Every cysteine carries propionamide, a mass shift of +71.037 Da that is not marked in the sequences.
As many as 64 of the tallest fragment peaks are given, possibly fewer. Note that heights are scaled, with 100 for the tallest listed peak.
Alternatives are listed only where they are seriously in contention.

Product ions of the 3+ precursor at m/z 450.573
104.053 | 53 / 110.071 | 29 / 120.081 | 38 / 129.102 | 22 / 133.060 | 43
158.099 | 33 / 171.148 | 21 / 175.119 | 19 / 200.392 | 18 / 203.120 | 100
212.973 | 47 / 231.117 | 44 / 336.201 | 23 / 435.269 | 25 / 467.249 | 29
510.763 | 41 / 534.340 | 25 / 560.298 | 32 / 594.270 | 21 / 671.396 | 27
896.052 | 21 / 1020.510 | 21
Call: MVVSDFHVFIR
Estimated confidence: 0.99
Modifications: none
Calculated mass: 1348.6962 Da
Bond coverage: 7 of 10
Species: Bos taurus
Observed mass: 1348.697 Da
Order taken from the database: M1-V2, D5-F6, F9-I10
Annotation:
| m/z | ion |
|---|---|
| 203.120 | a2 |
| 104.053 | imm. M |
| 231.117 | b2 |
| 510.763 | y8^2+ |
| 120.081 | imm. F |
| 560.298 | y9^2+ |
| 467.249 | y7^2+ |
| 110.071 | imm. H |
| 671.396 | y5 |
| 534.340 | y4 |
| 435.269 | y3 |
| 336.201 | y5^2+ |
| 1020.510 | y8 |
| 175.119 | y1 |

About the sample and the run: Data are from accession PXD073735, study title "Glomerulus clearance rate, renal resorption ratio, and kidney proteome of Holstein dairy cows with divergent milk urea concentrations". Species: Bos taurus. Conditions of this sample: strain: German Holstein; material: kidney cortex and medulla; medium: total mixed ration, 15% crude protein. Digestion was done with trypsin. Spectrometer: Q Exactive HF.